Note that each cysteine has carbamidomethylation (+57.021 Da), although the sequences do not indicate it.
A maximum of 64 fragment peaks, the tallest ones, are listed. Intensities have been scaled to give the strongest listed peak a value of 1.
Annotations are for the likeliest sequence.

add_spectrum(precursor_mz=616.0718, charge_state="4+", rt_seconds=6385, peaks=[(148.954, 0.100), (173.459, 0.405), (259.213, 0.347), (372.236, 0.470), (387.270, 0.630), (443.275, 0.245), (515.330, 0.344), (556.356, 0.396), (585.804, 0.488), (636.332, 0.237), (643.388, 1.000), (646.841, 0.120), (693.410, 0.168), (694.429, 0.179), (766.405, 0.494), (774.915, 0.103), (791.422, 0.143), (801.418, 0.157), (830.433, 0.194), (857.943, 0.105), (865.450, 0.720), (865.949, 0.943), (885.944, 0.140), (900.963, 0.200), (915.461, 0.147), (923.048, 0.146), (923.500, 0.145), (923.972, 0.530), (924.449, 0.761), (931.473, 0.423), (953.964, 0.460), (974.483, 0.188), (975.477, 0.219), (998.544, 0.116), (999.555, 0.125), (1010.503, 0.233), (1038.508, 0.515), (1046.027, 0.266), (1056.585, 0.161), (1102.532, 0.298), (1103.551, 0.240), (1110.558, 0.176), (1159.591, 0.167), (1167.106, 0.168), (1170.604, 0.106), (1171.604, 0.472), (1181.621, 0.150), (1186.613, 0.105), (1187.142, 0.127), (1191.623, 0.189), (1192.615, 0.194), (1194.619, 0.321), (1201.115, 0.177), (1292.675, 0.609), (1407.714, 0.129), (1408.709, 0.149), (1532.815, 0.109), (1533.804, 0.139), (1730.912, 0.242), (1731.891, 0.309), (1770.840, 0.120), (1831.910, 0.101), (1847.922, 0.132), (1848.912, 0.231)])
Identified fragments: y11 (1186.613), z3 (372.236), z4 (443.275), z5 (556.356), z6 (693.410), z9 (998.544), z11 (1170.604), z11++ (585.804), z12++ (636.332), z14++ (766.405), z15++ (830.433), z17++ (974.483), z18++ (1038.508), z19++ (1102.532), c2 (259.213), c3 (387.270), c4 (515.330), c5 (643.388), c7 (931.473), c9 (1191.623), c10 (1292.675), c10++ (646.841), c11 (1407.714), c16++ (953.964), c17++ (1010.503), c18++ (1046.027), z9+H (999.555), z10+H (1056.585), z11+H (1171.604), z14+H (1532.815), c11 13C (1408.709)
Ranking:
  KLQQQCQFITDGYAAHLAQLK - 99%
Modified residues: only the fixed ones
Formula: C109H173N31O32S
Intensity explained: 55%
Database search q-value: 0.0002
From protein: Membrane-associated phosphatidylinositol transfer protein 2 (Pitpnm2, Q6ZPQ6)
Precursor neutral mass: 2460.258 Da

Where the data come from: Species sampled: Mus musculus. The sample: run type: fraction series; strain: C57BL/6; material: hippocampus; extract: synaptosome fraction; treatment: DSSO cross-linking; fraction: SCX fraction 19. Proteins were subjected to digestion with trypsin. The spectra come from LTQ Orbitrap Elite, and fragmentation was by ETD.